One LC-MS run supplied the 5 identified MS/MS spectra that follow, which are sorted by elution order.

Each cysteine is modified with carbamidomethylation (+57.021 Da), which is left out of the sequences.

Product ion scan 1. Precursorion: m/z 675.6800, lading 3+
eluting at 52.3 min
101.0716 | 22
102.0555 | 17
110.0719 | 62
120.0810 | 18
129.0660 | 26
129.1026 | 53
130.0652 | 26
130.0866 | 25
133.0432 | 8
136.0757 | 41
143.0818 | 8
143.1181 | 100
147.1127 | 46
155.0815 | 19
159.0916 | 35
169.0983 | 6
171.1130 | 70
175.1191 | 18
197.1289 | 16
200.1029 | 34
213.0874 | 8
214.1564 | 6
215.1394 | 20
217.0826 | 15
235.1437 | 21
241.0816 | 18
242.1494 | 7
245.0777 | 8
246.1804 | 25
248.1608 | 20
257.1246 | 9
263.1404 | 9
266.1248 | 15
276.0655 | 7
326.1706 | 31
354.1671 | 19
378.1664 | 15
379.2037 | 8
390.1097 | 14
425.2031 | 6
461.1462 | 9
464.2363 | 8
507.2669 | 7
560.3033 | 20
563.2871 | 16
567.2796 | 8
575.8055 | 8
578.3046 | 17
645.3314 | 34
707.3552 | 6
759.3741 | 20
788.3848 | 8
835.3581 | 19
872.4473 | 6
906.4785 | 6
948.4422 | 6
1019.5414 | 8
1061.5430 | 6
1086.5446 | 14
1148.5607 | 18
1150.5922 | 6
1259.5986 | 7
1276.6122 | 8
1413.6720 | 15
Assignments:
imm(Q): 101.0716
imm(E): 102.0555
imm(H): 110.0719
y(1)-H2O+: 129.1026
y(1)-NH3+: 130.0866
imm(C(cam)): 133.0432
a(2)+: 143.1181
y(1)+: 147.1127
b(2)+: 171.1130
int(AAG): 200.1029
a(3)+: 214.1564
b(3)+: 242.1494
y(2)+: 246.1804
int(GAQ): 257.1246
int(CDN): 390.1097
int(CDNA): 461.1462
int(QIHQ): 507.2669
y(5)+: 560.3033
y(7)+: 835.3581
y(8)+: 948.4422
y(9)+: 1061.5430
y(10)+: 1148.5607
y(11)-NH3+: 1259.5986
y(11)+: 1276.6122
y(12)+: 1413.6720
Candidates:
- VAAGAQIHQSLLCDNAEVK picked at isotope +1	0.90
Monoisotopic mass: 2023.0157 Da; From protein: Translation initiation factor eIF2B subunit epsilon (EIF2B5, Q13144); Species: Homo sapiens; Measured neutral mass: 2024.018 Da (M+1 peak); Stretches of unproven order: V1-A2, G4-I7, C13-D14, N15-E17

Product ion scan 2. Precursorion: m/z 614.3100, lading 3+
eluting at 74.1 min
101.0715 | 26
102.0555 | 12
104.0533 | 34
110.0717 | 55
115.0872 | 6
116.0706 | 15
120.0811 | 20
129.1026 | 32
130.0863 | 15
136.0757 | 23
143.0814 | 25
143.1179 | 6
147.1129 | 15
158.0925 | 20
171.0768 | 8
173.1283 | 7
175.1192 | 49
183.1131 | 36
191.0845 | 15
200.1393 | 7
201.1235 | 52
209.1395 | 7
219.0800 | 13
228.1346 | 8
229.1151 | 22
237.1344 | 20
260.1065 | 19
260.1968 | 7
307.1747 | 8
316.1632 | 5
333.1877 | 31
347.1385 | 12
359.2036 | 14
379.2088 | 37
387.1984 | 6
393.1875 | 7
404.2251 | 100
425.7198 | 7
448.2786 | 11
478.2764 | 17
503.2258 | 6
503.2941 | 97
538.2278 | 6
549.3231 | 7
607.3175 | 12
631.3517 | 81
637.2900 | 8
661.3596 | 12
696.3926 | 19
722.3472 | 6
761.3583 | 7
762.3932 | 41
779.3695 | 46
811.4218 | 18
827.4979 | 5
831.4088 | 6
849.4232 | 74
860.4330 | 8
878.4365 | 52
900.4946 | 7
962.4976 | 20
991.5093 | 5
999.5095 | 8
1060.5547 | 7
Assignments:
imm(Q): 101.0715
imm(E): 102.0555
imm(M): 104.0533
imm(H): 110.0717
y(1)-NH3+: 158.0925
int(LS-CO): 173.1283
y(1)+: 175.1192
int(LS-H2O): 183.1131
int(SM-CO): 191.0845
int(QV-CO): 200.1393
int(LS): 201.1235
int(HV-CO): 209.1395
int(SM): 219.0800
int(QV): 228.1346
int(HV): 237.1344
int(MQ): 260.1065
y(6)-H2O++: 307.1747
y(3)-NH3+: 316.1632
y(3)+: 333.1877
int(SMQ): 347.1385
b(3)+: 379.2088
y(4)-NH3+: 387.1984
y(4)+: 404.2251
b(4)+: 478.2764
y(5)+: 503.2941
b(5)+: 607.3175
y(6)+: 631.3517
b(6)+: 722.3472
b(7)-H2O+: 761.3583
y(7)+: 762.3932
b(7)+: 779.3695
y(8)-H2O+: 831.4088
y(8)+: 849.4232
b(8)-H2O+: 860.4330
b(8)+: 878.4365
Candidates:
- LQHVEDGVLSMQVASAR picked at isotope +1	0.90
Monoisotopic mass: 1838.9309 Da; From protein: Cytoskeleton-associated protein 4 (CKAP4, Q07065); Species: Homo sapiens; Measured neutral mass: 1839.908 Da (M+1 peak); Stretches of unproven order: L1-H3, S15-A16

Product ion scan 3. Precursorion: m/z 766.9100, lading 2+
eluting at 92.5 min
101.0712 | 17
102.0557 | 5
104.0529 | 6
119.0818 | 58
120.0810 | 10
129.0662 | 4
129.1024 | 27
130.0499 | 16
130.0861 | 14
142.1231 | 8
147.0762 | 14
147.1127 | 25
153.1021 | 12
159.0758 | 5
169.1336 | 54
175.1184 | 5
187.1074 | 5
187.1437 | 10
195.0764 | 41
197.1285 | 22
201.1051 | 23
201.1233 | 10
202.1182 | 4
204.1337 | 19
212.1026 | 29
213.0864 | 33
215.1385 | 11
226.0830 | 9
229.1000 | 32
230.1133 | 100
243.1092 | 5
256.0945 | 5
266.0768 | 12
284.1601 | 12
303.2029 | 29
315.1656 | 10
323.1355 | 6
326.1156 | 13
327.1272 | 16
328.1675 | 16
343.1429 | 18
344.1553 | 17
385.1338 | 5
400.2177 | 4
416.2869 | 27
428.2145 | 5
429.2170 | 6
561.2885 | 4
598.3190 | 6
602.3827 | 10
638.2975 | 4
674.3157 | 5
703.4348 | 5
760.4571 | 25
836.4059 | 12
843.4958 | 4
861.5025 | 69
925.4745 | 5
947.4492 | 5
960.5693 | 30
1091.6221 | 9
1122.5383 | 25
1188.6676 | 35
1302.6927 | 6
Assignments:
imm(Q): 101.0712
imm(M): 104.0529
y(1)-H2O+: 129.1024
y(1)-NH3+: 130.0861
y(1)+: 147.1127
int(TG): 159.0758
int(SV): 187.1074
int(PM-CO): 201.1051
int(VT): 201.1233
a(2)+: 202.1182
b(2)-H2O+: 212.1026
b(2)-NH3+: 213.0864
int(PM): 229.1000
b(2)+: 230.1133
int(QN): 243.1092
y(3)+: 303.2029
b(3)-NH3+: 327.1272
int(PMV): 328.1675
int(NPM): 343.1429
b(3)+: 344.1553
y(4)+: 416.2869
int(PMVT): 429.2170
y(6)+: 602.3827
y(7)+: 703.4348
y(8)+: 760.4571
y(9)-H2O+: 843.4958
y(9)+: 861.5025
y(10)+: 960.5693
y(11)+: 1091.6221
y(12)+: 1188.6676
y(13)+: 1302.6927
Candidates:
- TQNPMVTGTSVLGVK picked at isotope +1	0.90
Monoisotopic mass: 1530.8076 Da; From protein: Proteasome subunit beta type-4 (PSMB4, P28070); Species: Homo sapiens; Measured neutral mass: 1531.805 Da (M+1 peak); Stretches of unproven order: T1-Q2, S10-V11, G13-V14

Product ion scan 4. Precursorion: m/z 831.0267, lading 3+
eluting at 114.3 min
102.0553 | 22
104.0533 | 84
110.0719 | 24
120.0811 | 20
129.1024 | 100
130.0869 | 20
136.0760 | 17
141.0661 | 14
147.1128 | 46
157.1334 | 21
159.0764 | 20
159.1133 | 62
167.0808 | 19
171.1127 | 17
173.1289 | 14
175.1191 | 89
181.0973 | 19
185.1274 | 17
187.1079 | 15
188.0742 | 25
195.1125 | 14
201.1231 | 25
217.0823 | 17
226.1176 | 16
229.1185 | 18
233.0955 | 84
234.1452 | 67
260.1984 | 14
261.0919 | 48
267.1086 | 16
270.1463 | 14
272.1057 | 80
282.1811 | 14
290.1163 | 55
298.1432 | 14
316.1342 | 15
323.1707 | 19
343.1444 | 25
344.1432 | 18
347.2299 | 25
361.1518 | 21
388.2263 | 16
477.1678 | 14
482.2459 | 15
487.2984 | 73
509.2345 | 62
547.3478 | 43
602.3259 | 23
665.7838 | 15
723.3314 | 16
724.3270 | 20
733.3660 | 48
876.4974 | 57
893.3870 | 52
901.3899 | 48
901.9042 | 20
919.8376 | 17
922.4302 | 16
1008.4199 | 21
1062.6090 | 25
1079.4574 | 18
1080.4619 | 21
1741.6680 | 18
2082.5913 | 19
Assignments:
imm(E): 102.0553
imm(M): 104.0533
y(1)+: 175.1191
int(APT): 270.1463
b(3)-H2O+: 272.1057
b(3)+: 290.1163
int(PPQ): 323.1707
int(EVD): 344.1432
int(SAMA): 361.1518
y(3)+: 388.2263
y(4)+: 487.2984
int(PPQGE): 509.2345
y(5)+: 602.3259
y(6)+: 733.3660
y(7)+: 893.3870
y(16)++: 901.3899
y(8)+: 1008.4199
y(9)+: 1079.4574
y(9)+ isotope: 1080.4619
b(17)-NH3+: 1741.6680
Candidates:
- MSAMAPTPPQGEVDADCMDVNVR	0.90
Monoisotopic mass: 2490.0648 Da; From protein: Neurogenic locus notch homolog protein 1 (NOTCH1, P46531); Species: Homo sapiens; Measured neutral mass: 2490.058 Da; Stretches of unproven order: M1-A3, M4-T7, P8-D14, N21-V22

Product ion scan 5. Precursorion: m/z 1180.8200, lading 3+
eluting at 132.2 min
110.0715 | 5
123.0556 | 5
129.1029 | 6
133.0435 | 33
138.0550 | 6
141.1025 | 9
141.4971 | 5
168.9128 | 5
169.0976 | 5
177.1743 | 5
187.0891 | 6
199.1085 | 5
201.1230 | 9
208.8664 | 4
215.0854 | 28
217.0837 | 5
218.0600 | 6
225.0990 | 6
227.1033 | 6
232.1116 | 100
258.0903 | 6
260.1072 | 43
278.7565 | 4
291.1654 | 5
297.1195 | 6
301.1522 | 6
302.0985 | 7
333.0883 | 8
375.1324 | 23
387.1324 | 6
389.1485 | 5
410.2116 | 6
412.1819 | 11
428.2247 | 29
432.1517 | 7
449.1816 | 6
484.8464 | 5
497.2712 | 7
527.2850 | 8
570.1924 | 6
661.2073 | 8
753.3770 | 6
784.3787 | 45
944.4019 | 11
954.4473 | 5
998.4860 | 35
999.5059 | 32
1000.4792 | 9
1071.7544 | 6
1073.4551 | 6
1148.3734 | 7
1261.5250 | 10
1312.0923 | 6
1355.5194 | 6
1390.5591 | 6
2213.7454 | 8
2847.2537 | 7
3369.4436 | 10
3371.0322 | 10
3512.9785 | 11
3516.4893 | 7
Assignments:
imm(H): 110.0715
y(1)-H2O+: 129.1029
a(1)+: 133.0435
int(PE-CO): 199.1085
int(GC): 218.0600
int(HS): 225.0990
int(PE): 227.1033
a(2)+: 232.1116
int(CP): 258.0903
b(2)+: 260.1072
y(3)+: 291.1654
int(DEG): 302.0985
b(3)+: 375.1324
int(CPE): 387.1324
int(CVE): 389.1485
y(4)-H2O+: 410.2116
int(PEGQ): 412.1819
y(4)+: 428.2247
b(4)+: 432.1517
y(5)+: 527.2850
b(6)-H2O+: 661.2073
y(7)+: 784.3787
y(8)+: 944.4019
y(9)+: 1073.4551
y(11)+: 1261.5250
y(12)+: 1390.5591
Candidates:
- CVDGCSCPEGQLLDEGLCVESTECPCVHSGK picked at isotope +1	0.90
Monoisotopic mass: 3538.4237 Da; From protein: von Willebrand factor (VWF, P04275); Species: Homo sapiens; Measured neutral mass: 3539.438 Da (M+1 peak); Stretches of unproven order: C1-V2, C5-V19, S21-T22, P25-C26, S29-K31

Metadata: The sample originates from Homo sapiens. Sample conditions: strain: HUVEC (primary human umbilical vein endothelial cells); material: endothelial cells; extract: cytoplasmic protein fraction; treatment: untreated control; method: Q Exactive, data-dependent acquisition, label-free. Cleavage enzyme: trypsin. Fragmentation type: HCD.